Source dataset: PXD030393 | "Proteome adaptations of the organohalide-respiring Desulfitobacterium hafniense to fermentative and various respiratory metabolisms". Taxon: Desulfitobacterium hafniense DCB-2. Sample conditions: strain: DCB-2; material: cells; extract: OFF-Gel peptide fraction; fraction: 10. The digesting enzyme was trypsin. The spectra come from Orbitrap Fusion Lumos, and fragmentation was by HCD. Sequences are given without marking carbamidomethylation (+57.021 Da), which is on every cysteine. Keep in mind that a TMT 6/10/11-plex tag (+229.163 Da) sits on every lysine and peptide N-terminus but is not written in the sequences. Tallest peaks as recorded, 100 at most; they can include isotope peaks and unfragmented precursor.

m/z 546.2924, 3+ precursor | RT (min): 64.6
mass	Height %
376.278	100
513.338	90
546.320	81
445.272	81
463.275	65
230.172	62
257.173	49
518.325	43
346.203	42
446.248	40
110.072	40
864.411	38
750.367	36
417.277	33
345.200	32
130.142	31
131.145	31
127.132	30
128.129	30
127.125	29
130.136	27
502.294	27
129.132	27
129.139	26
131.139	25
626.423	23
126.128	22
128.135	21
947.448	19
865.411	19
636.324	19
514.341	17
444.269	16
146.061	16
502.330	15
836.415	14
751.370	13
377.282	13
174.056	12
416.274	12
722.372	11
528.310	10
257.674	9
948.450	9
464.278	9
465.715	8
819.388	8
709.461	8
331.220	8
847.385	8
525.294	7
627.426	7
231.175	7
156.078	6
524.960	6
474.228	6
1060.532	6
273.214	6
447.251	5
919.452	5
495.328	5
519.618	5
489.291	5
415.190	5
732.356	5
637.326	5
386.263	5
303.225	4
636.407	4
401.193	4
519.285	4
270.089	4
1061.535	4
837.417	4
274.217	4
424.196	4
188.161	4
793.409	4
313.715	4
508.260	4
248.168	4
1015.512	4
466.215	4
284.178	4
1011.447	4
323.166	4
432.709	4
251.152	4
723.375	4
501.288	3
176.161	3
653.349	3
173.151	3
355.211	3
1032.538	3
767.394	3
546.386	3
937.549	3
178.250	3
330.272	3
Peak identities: [(376.278, "y1 +K"), (513.338, "y2 +H"), (257.173, "y2++"), (626.423, "y3 +L"), (313.715, "y3++"), (331.220, "b1 +T"), (446.248, "b2 +D"), (636.324, "b3 +W(+3.99)"), (750.367, "b4 +N"), (864.411, "b5 +N"), (1011.447, "b6 +M(+15.99)"), (495.328, "y2-H2O"), (709.461, "y4-CH4SO"), (937.549, "y6-CH4SO"), (732.356, "b4-H2O"), (847.385, "b5-NH3"), (947.448, "b6-CH4SO"), (1060.532, "b7-CH4SO"), (303.225, "a1"), (722.372, "a4"), (836.415, "a5"), (524.960, "precursor-CH4SO+++"), (110.072, "Imm-H"), (230.172, "tag ion"), (126.128, "reporter"), (127.125, "reporter"), (127.132, "reporter"), (128.129, "reporter"), (128.135, "reporter"), (129.132, "reporter"), (129.139, "reporter"), (130.136, "reporter"), (130.142, "reporter"), (131.139, "reporter"), (131.145, "reporter"), (231.175, "tag ion isotope"), (257.674, "y2++ isotope"), (377.282, "y1 isotope"), (447.251, "b2 isotope"), (514.341, "y2 isotope"), (525.294, "precursor-CH4SO+++ isotope"), (627.426, "y3 isotope"), (637.326, "b3 isotope"), (723.375, "a4 isotope"), (751.370, "b4 isotope"), (837.417, "a5 isotope"), (865.411, "b5 isotope"), (948.450, "b6-CH4SO isotope"), (1061.535, "b7-CH4SO isotope")]
Suggested sequence: TDW(+3.99)NNM(+15.99)LHK, fairly confident
Mods: oxidation to kynurenine on W3 and oxidation on M6
Elemental formula: C65[13C]8H115N17[15N]2O21S
Monoisotopic mass: 1635.8445 Da
Cleavages seen: 8 of 8
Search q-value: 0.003
From protein: Peptidase C14, ICE, catalytic subunit p20, active site (Dhaf_4147, B8FTR3)
Location: 2-10
Organism: Desulfitobacterium hafniense
Neutral mass: 1635.855 Da
Residues whose order the peaks leave open: none